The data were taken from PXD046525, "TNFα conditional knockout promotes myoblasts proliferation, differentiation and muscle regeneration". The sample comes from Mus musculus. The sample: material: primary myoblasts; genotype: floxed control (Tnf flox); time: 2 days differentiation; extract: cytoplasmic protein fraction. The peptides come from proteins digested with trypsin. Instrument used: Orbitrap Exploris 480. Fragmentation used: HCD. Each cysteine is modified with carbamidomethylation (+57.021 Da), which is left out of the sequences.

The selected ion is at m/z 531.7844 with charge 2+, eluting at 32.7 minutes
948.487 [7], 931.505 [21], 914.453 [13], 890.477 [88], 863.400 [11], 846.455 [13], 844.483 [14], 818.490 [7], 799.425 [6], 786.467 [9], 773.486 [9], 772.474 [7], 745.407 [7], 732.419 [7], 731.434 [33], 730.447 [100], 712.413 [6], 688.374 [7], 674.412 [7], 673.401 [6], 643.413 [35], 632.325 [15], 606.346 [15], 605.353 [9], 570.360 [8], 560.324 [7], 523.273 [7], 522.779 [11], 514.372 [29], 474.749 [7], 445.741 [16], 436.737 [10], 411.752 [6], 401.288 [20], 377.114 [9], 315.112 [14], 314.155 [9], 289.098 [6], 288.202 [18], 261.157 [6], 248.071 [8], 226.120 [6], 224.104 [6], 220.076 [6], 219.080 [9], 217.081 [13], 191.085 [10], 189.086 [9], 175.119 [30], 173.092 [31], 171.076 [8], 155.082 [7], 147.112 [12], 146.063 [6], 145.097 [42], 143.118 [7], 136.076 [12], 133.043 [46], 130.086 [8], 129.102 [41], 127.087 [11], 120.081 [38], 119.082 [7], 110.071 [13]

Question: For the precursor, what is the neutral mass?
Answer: A neutral mass of 1061.554 Da follows from (m/z − 1.00728) × 2.

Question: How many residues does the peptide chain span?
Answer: Number of residues: 9.

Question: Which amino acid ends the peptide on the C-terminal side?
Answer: Arginine, i.e. R.

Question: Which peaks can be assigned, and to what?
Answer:
* 175.119 = y1
* 288.202 = y2
* 401.288 = y3
* 514.372 = y4
* 643.413 = y5
* 730.447 = y6
* 890.477 = y7
* 445.741 = y7++
* 173.092 = b2
* 436.737 = y7-H2O++
* 155.082 = b2-H2O
* 315.112 = b3-H2O
* 145.097 = a2
* 522.779 = parent-H2O++
* 523.273 = parent-NH3++
* 189.086 = internal SE-CO
* 217.081 = internal SE
* 220.076 = internal CS-CO
* 248.071 = internal CS
* 377.114 = internal CSE
* 133.043 = imm. C(cam)

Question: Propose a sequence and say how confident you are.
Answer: ATCSEIILR [high]